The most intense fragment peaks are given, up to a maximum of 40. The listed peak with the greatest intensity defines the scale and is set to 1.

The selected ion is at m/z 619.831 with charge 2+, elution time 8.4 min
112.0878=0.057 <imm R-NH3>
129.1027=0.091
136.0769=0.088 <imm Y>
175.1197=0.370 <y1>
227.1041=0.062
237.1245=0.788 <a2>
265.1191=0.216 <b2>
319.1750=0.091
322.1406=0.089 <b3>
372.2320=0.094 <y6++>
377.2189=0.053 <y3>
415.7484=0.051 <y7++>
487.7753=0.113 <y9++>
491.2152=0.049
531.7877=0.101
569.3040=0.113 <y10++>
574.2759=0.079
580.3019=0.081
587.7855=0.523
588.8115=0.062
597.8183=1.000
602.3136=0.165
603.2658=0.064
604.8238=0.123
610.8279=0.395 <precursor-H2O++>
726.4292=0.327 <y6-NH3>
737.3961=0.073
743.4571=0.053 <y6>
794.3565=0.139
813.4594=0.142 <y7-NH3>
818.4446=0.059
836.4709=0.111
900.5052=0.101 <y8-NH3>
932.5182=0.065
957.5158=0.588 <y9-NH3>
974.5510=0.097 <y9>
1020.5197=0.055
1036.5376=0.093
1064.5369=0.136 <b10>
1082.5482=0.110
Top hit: TYGSSPIRTTR - near certain
Elemental formula: C52H87N17O18
Calculated monoisotopic mass: 1237.6415 Da
Intensity explained: 55%
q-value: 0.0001
From protein: Dihydroprymidine dehydrogenase domain II, 4Fe-4S cluster (DEACI_4127, A0A8S0WRH5)
Protein positions: 853-863
Protein's organism: Acididesulfobacillus acetoxydans
Order taken from the database: P6-R8

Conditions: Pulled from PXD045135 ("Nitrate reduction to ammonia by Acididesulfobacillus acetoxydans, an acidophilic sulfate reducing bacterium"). Source organism: Acididesulfobacillus acetoxydans. Conditions of this sample: strain: DSM 29876; material: cells; medium: anoxic basal medium with glycerol and yeast extract; time: mid-exponential phase; treatment: sulfate as electron acceptor (20 mM sulfate). Proteins were cut into peptides with trypsin. Peptides were fragmented with HCD and the spectra were recorded on Orbitrap Exploris 480.